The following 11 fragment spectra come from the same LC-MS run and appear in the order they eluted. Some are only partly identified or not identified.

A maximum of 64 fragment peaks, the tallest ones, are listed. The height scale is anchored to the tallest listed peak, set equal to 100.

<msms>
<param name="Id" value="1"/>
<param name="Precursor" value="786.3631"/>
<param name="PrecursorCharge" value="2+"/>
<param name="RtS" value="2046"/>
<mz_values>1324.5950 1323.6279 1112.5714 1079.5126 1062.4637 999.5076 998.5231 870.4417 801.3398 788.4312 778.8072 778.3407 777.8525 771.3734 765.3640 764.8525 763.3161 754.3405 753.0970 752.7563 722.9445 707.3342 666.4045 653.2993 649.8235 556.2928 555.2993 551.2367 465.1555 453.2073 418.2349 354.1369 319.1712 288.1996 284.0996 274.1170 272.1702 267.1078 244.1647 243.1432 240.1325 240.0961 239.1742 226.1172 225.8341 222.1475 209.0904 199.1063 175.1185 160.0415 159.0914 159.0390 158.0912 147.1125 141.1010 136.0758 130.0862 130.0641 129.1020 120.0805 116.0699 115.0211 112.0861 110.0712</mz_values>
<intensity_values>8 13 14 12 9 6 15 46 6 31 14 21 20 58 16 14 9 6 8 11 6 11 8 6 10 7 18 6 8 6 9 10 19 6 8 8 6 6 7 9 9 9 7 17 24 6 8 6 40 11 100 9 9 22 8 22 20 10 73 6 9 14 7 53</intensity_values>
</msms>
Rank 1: (carb)-DDWNKVSEHVGSR, probability 0.85
Precursor error: -0.5 ppm
Bonds covered: 10 of 12
Fragment ions: 175.1185: y1 +R, 319.1712: y3 +GS, 418.2349: y4 +V, 555.2993: y5 +H, 771.3734: y7 +SE, 870.4417: y8 +V, 998.5231: y9 +K, 1112.5714: y10 +N, 649.8235: y11 2+ +W, 707.3342: y12 2+ +D, 159.0390: b1 +(carb)-D, 801.3398: b6, 158.0912: y1-NH3, 754.3405: y7-NH3, 777.8525: precursor-NH3 2+, 243.1432: NK internal, 267.1078: EH internal, 354.1369: SEH internal, 453.2073: VSEH internal, 110.0712: imm H, 112.0861: imm R-NH3, 159.0914: imm W

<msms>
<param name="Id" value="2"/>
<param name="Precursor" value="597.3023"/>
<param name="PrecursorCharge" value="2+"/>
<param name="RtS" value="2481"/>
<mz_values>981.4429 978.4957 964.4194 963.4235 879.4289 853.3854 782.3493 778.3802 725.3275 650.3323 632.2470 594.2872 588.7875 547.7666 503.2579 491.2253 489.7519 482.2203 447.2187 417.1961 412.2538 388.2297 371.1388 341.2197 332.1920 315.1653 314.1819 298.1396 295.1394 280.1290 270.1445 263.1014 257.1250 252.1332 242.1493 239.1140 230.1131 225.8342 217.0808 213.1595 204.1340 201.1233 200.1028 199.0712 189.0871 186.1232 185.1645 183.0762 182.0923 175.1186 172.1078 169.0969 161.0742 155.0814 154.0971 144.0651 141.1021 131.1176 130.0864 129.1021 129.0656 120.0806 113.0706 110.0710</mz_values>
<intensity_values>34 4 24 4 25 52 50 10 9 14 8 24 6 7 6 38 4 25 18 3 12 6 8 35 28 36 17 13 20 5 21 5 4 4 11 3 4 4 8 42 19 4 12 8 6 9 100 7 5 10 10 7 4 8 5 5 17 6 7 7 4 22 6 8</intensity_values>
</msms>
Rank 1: none found

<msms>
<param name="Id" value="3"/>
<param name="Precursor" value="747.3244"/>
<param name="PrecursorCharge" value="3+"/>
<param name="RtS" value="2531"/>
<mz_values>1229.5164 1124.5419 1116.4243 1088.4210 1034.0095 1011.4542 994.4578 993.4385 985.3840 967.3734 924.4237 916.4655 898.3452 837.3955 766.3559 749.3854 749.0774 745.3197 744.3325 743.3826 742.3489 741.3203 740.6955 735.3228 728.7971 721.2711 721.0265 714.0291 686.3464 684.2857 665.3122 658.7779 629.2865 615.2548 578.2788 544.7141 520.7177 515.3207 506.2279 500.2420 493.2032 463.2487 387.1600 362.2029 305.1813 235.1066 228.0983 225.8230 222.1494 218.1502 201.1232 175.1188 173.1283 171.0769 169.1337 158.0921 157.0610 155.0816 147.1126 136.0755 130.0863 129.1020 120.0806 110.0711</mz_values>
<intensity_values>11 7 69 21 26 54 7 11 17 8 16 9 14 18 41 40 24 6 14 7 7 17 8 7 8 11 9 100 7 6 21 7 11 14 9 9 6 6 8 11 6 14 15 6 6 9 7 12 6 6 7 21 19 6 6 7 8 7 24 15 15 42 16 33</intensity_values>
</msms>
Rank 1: RDDIEDGD(-h2o)SMISSATSDTGSAK, probability 0.45; alternatively RDDIED(-h2o)GDSMISSATSDTGSAK, probability 0.45
Protein: Protein polybromo-1 (PBRM1, Q86U86)
Organism: Homo sapiens
Fragment ions, assuming the first: 147.1126: y1 +K, 218.1502: y2 +A, 305.1813: y3 +S, 362.2029: y4 +G, 463.2487: y5 +T, 578.2788: y6 +D, 665.3122: y7 +S, 766.3559: y8 +T, 837.3955: y9 +A, 924.4237: y10 +S, 1011.4542: y11 +S, 506.2279: y11 2+, 1124.5419: y12 +I, 387.1600: b3 +RDD, 500.2420: b4 +I, 629.2865: b5 +E, 898.3452: b8 +DGD(-h2o), 985.3840: b9 +S, 493.2032: b9 2+, 1116.4243: b10 +M, 1229.5164: b11 +I, 615.2548: b11 2+, 658.7779: b12 2+ +S, 129.1020: y1-H2O, 130.0863: y1-NH3, 201.1232: y2-NH3, 993.4385: y11-H2O, 967.3734: b9-H2O, 728.7971: b14-H2O 2+, 741.3203: precursor-H2O 3+

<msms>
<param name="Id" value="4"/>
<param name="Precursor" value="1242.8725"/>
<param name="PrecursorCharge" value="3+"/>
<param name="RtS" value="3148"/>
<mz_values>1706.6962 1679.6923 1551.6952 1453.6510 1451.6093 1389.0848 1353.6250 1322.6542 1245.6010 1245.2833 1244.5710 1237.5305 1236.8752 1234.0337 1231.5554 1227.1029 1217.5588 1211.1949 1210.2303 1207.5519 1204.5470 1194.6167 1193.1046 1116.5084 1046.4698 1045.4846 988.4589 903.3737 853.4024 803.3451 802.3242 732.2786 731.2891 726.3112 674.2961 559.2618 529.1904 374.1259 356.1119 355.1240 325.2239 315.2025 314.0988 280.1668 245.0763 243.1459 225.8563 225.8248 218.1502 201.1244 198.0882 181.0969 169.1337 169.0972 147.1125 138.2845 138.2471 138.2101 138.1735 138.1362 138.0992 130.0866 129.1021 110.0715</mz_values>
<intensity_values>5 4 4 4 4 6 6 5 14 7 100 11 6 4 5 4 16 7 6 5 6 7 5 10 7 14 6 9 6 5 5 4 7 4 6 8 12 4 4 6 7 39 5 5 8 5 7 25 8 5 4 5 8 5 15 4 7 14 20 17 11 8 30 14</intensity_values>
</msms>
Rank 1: DSENT(ph)PVKGGTVADLDEQDEETVTAGGKEDEDPAK, probability 0.55; alternatively DS(ph)ENTPVKGGTVADLDEQDEETVTAGGKEDEDPAK, probability 0.30
Protein: SWI/SNF complex subunit SMARCC1 (SMARCC1, Q92922)
Organism: Homo sapiens
Fragment ions, assuming the first: 147.1125: y1 +K, 218.1502: y2 +A, 315.2025: y3 +P, 559.2618: y5 +ED, 674.2961: y6 +D, 803.3451: y7 +E, 988.4589: y9 +GK, 1045.4846: y10 +G, 1116.5084: y11 +A, 1217.5588: y12 +T, 1231.5554: y23 2+, 1451.6093: b14, 726.3112: b14 2+, 1679.6923: b16 +LD, 1706.6962: b32 2+, 129.1021: y1-H2O, 130.0866: y1-NH3, 201.1244: y2-NH3, 314.0988: b3-H2O, 529.1904: b5-H3PO4, 853.4024: b8-H3PO4, 1353.6250: b14-H3PO4, 1453.6510: b28-H2O 2+, 1210.2303: precursor-H3PO4 3+, 1236.8752: precursor-H2O 3+, 243.1459: KGG internal, 325.2239: PVK internal

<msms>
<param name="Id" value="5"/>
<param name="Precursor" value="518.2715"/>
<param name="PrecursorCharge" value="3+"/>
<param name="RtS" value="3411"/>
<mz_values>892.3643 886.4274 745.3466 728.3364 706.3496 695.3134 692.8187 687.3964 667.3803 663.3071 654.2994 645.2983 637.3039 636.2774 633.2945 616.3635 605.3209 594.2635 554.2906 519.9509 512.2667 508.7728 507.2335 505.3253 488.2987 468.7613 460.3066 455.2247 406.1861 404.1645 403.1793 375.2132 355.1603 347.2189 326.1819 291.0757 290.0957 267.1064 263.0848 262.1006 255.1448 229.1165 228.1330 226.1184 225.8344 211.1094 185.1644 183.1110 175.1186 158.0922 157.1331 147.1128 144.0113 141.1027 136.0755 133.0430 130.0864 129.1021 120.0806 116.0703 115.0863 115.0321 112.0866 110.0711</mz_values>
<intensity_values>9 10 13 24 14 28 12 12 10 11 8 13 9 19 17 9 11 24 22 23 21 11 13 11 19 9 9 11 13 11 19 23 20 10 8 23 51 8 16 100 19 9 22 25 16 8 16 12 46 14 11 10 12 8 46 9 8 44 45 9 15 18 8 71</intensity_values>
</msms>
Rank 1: MKEEVPTALVEAHV, probability 0.85
Precursor error: -2.6 ppm
Bonds covered: 6 of 13
Protein: SWI/SNF complex subunit SMARCC2 (SMARCC2, Q8TAQ2)
Organism: Homo sapiens
Peptide ends: one end was not made by the enzyme
Fragment ions: 255.1448: y2 +HV, 326.1819: y3 +A, 455.2247: y4 +E, 554.2906: y5 +V, 667.3803: y6 +L, 468.7613: y9 2+ +PTA, 886.4274: b8, 512.2667: precursor-H2O 3+, 110.0711: imm H

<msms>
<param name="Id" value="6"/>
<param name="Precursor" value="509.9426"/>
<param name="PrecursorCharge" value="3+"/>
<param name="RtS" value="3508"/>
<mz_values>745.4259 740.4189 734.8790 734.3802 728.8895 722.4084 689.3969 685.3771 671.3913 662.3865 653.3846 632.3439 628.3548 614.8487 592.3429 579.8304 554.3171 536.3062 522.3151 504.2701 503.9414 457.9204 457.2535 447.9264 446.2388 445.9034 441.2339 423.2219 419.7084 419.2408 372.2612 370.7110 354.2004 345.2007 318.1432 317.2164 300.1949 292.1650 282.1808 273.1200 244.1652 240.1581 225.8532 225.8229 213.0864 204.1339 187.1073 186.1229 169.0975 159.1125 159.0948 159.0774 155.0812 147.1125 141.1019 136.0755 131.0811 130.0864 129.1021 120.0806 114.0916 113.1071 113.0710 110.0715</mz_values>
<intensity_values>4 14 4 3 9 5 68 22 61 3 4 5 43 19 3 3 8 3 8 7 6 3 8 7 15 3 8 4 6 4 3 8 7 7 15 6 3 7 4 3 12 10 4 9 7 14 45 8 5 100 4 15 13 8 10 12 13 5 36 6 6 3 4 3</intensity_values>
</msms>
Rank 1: ASNPDLK(cam)LWEIGK, probability 0.70
Fragment ions: 147.1125: y1 +K, 204.1339: y2 +G, 317.2164: y3 +I, 159.1125: y3 2+, 632.3439: y5 +WE, 745.4259: y6 +L, 522.3151: y8 2+ +LK(cam), 579.8304: y9 2+ +D, 628.3548: y10 2+ +P, 419.2408: y10 3+, 685.3771: y11 2+ +N, 728.8895: y12 2+ +S, 159.0774: b2 +AS, 273.1200: b3 +N, 129.1021: y1-H2O, 130.0864: y1-NH3, 186.1229: y2-H2O, 187.1073: y2-NH3, 300.1949: y3-NH3, 457.2535: y7-NH3 2+, 131.0811: a2, 503.9414: precursor-H2O 3+, 504.2701: precursor-NH3 3+, 213.0864: PD internal

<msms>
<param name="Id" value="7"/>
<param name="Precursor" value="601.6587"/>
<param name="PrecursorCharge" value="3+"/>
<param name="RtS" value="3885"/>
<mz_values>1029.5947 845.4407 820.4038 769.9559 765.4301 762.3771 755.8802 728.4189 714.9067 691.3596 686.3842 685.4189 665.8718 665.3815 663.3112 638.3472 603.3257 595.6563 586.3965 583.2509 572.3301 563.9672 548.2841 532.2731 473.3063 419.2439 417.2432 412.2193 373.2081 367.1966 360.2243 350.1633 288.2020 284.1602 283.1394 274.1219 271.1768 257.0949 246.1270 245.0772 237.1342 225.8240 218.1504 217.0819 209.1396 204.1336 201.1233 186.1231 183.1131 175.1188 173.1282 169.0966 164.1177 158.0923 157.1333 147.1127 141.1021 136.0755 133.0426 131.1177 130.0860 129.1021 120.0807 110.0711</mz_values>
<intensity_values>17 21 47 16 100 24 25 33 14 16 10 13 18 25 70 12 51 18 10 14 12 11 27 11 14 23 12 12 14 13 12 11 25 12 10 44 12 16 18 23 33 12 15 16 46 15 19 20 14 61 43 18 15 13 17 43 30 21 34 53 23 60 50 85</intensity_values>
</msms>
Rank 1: LC(cam)TVNSVEEK(cam)ILAAAK, probability 0.55; alternatively LC(cam)TVNSVEE(cam)KILAAAK, probability 0.10; alternatively LC(cam)TVNSVE(cam)EKILAAAK, probability 0.10
Fragment ions, assuming the first: 147.1127: y1 +K, 218.1504: y2 +A, 360.2243: y4 +AA, 473.3063: y5 +L, 586.3965: y6 +I, 1029.5947: y9 +EEK(cam), 714.9067: y13 2+, 765.4301: y14 2+ +T, 845.4407: y15 2+ +C(cam), 563.9672: y15 3+, 274.1219: b2 +LC(cam), 129.1021: y1-H2O, 130.0860: y1-NH3, 201.1233: y2-NH3, 271.1768: y3-H2O, 246.1270: a2, 595.6563: precursor-H2O 3+, 133.0426: imm C(cam)

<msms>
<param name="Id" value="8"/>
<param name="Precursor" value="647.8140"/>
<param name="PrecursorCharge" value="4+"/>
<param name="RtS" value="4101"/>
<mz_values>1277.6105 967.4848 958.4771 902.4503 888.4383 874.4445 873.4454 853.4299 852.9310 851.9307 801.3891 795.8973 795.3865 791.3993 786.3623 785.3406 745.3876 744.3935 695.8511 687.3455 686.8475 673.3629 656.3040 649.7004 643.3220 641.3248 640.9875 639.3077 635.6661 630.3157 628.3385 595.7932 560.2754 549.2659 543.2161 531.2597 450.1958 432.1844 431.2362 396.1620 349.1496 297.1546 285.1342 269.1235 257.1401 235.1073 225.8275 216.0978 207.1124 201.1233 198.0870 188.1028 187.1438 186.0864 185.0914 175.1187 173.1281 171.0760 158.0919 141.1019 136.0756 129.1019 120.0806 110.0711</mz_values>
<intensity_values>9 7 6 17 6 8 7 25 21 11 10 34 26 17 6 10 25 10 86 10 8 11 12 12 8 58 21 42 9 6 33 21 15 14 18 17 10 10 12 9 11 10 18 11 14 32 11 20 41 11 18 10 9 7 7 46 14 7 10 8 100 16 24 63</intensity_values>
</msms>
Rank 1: HFEELETIMDREK(cam)EALEQQR, probability 0.45; alternatively HFEELETIM(cam)DREKEALEQQR, probability 0.10; alternatively HFEELETIMDRE(cam)KEALEQQR, probability 0.10; alternatively HFEELETIMD(cam)REKEALEQQR, probability 0.10
Fragment ions, assuming the first: 175.1187: y1 +R, 431.2362: y3 +QQ, 560.2754: y4 +E, 673.3629: y5 +L, 744.3935: y6 +A, 873.4454: y7 +E, 795.3865: y12 2+, 851.9307: y13 2+ +I, 902.4503: y14 2+ +T, 285.1342: b2 +HF, 543.2161: b4 +EE, 656.3040: b5 +L, 785.3406: b6 +E, 639.3077: b15 3+, 158.0919: y1-NH3, 958.4771: y15-NH3 2+, 396.1620: b3-H2O, 257.1401: a2, 643.3220: precursor-H2O 4+, 110.0711: imm H, 120.0806: imm F

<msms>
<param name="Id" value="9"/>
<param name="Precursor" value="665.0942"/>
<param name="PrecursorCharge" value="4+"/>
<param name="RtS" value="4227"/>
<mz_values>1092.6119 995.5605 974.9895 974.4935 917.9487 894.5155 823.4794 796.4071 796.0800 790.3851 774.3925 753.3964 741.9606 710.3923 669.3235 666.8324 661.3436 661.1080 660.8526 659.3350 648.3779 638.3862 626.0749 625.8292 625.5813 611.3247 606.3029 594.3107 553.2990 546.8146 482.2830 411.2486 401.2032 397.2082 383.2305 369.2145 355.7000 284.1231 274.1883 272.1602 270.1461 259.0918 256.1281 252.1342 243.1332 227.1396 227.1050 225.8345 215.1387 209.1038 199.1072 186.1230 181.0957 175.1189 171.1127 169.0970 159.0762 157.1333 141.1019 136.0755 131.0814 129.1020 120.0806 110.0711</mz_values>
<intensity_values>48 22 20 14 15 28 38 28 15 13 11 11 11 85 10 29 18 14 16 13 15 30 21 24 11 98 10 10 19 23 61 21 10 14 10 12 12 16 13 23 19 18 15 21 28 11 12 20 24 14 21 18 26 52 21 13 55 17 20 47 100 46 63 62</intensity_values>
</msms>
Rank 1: SALEEFSKMK(cam)EEVPTALVEAHVR, probability 0.30; alternatively SALEEFSK(cam)MKEEVPTALVEAHVR, probability 0.25; alternatively SALEEFSKM(cam)KEEVPTALVEAHVR, probability 0.05; alternatively SALEEFSKMKE(cam)EVPTALVEAHVR, probability 0.05
Fragment ions, assuming the first: 175.1189: y1 +R, 274.1883: y2 +V, 411.2486: y3 +H, 482.2830: y4 +A, 611.3247: y5 +E, 710.3923: y6 +V, 355.7000: y6 2+, 823.4794: y7 +L, 894.5155: y8 +A, 995.5605: y9 +T, 1092.6119: y10 +P, 546.8146: y10 2+, 796.0800: y20 3+, 625.5813: y21 4+ +L, 159.0762: b2 +SA, 272.1602: b3 +L, 401.2032: b4 +E, 669.3235: b11 2+, 917.9487: b16 2+, 974.4935: b17 2+ +L, 131.0814: a2, 171.1127: PT-CO internal, 181.0957: PT-H2O internal, 199.1072: PT internal, 209.1038: AH internal, 215.1387: LE-CO internal, 243.1332: LE internal, 252.1342: PTA-H2O internal, 259.0918: EE internal, 270.1461: PTA internal, 369.2145: VPTA internal, 383.2305: PTAL internal, 110.0711: imm H, 120.0806: imm F, 625.8292: y21 4+ isotope, 626.0749: y21 4+ 2nd isotope, 796.4071: y20 3+ isotope, 974.9895: b17 2+ isotope

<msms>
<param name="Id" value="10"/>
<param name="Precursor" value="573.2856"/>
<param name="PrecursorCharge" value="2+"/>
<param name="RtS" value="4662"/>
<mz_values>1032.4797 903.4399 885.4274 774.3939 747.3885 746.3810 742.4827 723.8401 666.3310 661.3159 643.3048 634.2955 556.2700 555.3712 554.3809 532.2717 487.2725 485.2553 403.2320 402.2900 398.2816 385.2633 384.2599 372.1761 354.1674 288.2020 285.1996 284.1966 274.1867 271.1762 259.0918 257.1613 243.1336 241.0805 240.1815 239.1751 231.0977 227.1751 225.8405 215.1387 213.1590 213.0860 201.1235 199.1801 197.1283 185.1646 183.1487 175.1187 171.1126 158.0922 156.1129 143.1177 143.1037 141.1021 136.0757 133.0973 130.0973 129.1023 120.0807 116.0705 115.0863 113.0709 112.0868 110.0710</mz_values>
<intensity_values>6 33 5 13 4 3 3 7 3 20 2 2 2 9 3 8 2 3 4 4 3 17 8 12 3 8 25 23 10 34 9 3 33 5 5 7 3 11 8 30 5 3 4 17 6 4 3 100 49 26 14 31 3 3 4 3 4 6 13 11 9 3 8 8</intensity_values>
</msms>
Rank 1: LEEIEEEVR, probability 0.99
Precursor error: -4.0 ppm
Bonds covered: 8 of 8
Protein: SWI/SNF-related matrix-associated actin-dependent regulator of chromatin subfamily A member 4 (SMARCA4, P51532)
Organism: Homo sapiens
Peptide ends: one end was not made by the enzyme
Fragment ions: 175.1187: y1 +R, 274.1867: y2 +V, 403.2320: y3 +E, 532.2717: y4 +E, 661.3159: y5 +E, 774.3939: y6 +I, 903.4399: y7 +E, 1032.4797: y8 +E, 243.1336: b2 +LE, 372.1761: b3 +E, 485.2553: b4 +I, 158.0922: y1-NH3, 257.1613: y2-NH3, 643.3048: y5-H2O, 885.4274: y7-H2O, 354.1674: b3-H2O, 215.1387: a2, 231.0977: EE-CO internal, 241.0805: EE-H2O internal, 259.0918: EE internal, 112.0868: imm R-NH3

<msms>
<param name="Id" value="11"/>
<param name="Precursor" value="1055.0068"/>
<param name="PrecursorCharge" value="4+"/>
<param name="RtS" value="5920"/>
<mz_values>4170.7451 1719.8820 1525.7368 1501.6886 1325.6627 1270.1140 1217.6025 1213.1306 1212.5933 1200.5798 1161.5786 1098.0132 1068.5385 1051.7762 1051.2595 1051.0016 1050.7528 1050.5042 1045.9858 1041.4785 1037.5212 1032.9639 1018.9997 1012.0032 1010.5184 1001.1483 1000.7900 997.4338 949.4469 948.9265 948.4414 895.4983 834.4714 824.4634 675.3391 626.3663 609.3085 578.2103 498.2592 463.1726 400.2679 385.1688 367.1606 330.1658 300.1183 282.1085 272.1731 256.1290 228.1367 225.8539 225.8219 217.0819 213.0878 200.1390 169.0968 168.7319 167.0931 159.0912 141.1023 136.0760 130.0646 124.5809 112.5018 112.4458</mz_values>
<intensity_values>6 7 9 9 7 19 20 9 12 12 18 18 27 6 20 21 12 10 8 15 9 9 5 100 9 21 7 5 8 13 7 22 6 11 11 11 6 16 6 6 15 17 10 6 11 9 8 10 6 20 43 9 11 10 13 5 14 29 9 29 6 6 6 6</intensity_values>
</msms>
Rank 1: QVLLH(cam)WGYYPDSYDTWIPASEIEASVEDAPTPEKPR, probability 0.35
Fragment ions: 272.1731: y2 +PR, 400.2679: y3 +K, 626.3663: y5 +PE, 824.4634: y7 +PT, 895.4983: y8 +A, 1010.5184: y9 +D, 1325.6627: y12 +SVE, 1525.7368: y14 +EA, 1012.0032: y19 2+, 1068.5385: y20 2+ +I, 1161.5786: y21 2+ +W, 1000.7900: y27 3+, 228.1367: b2 +QV, 834.4714: b6, 1217.6025: b9 +GYY, 609.3085: b9 2+, 948.4414: b15 2+, 1041.4785: b16 2+ +W, 1098.0132: b17 2+ +I, 1037.5212: b8-NH3, 1200.5798: b9-NH3, 1032.9639: b16-NH3 2+, 200.1390: a2, 1050.5042: precursor-H2O 4+, 1050.7528: precursor-NH3 4+, 141.1023: PA-CO internal, 169.0968: PA internal, 213.0878: PD internal, 217.0819: DT internal, 256.1290: PAS internal, 282.1085: PDS-H2O internal, 300.1183: PDS internal, 330.1658: SEI internal, 385.1688: PASE internal, 498.2592: PASEI internal, 578.2103: PDSYD internal, 136.0760: imm Y, 159.0912: imm W, 1051.0016: precursor-NH3 4+ isotope, 1051.2595: precursor-NH3 4+ 2nd isotope

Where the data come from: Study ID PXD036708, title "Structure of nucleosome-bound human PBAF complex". Organism of origin: Homo sapiens. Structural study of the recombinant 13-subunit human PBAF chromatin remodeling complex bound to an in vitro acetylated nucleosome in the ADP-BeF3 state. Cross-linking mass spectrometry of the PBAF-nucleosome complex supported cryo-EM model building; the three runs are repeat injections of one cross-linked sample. Experimental condition: strain: Expi293F; material: purified recombinant PBAF complex bound to acetylated nucleosome; treatment: DSS cross-linking with ADP-BeF3. enzyme=trypsin. Acquisition: HCD on Q Exactive.